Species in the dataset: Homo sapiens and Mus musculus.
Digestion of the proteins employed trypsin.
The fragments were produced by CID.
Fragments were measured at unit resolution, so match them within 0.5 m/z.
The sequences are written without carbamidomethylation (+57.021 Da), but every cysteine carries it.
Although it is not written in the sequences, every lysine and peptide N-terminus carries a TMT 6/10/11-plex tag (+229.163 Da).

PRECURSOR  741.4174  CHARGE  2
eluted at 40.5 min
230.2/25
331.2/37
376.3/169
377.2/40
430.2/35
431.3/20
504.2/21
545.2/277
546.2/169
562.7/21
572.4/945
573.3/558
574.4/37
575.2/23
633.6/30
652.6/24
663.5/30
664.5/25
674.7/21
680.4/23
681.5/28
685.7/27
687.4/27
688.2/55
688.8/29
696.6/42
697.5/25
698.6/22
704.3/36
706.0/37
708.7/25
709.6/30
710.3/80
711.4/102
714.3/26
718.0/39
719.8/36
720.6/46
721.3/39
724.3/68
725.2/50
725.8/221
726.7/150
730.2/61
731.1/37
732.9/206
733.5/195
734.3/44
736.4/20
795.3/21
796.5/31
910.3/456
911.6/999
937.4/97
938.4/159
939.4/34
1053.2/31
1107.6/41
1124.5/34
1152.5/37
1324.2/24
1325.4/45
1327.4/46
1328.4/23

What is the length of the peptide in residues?
The peptide is 9 residues long.

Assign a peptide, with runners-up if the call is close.
TVDSYDPVK - 0.95

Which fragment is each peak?
331.2  b1
376.3  y1
377.2  y1 13C
430.2  b2
545.2  b3
572.4  y3
687.4  y4
795.3  b5
910.3  b6
937.4  y6

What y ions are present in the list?
y1, y3, y4 and y6.

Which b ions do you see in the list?
b1, b2, b3, b5 and b6.